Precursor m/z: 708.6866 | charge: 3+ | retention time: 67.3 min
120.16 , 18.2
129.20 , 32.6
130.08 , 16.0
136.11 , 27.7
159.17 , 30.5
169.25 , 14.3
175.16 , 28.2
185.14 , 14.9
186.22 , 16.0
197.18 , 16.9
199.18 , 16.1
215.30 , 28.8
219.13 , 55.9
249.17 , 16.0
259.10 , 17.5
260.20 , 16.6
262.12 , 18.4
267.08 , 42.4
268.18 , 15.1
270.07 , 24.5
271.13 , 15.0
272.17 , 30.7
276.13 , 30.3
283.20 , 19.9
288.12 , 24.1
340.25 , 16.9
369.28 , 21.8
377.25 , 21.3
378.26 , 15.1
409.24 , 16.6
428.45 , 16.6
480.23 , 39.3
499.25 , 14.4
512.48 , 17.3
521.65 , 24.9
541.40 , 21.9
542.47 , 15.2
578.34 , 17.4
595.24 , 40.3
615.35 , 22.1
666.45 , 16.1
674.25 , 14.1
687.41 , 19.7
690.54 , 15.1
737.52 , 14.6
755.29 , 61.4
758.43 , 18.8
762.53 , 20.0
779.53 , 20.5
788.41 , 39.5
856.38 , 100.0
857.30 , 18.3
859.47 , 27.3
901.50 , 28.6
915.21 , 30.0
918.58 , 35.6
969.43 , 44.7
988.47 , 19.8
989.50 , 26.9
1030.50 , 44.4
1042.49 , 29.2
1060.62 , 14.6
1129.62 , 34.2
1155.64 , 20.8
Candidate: M(ox)QTPKPTLELLTC(cam)DAAYR (0.99)
Mods: oxidation on M1 and carbamidomethylation on C13 | Monoisotopic mass: 2123.0391 Da | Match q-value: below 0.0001 | Measured neutral mass: 2123.038 Da | Residues whose order the peaks leave open: P4-E9, A16-Y17
Assigned peaks: Imm-Y (136.11); y1 (175.16); b2-NH3 (259.10); b2 (276.13); b3 (377.25); y3 (409.24); y4 (480.23); b9^2 (521.65); b10^2 (578.34); y5 (595.24); y6 (755.29); y7 (856.38); y7 M+1 (857.30); y8 (969.43); y17^2 (989.50); b9 (1042.49); b10 (1155.64)

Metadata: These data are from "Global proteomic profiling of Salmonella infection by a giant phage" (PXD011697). The sample: organism: Salmonella enterica serovar Typhimurium; material: cells; medium: M9CA medium with glucose. The digest was prepared with trypsin. Measurements were performed with Orbitrap Fusion Lumos as the instrument. Fragment m/z values are accurate only to about 0.5.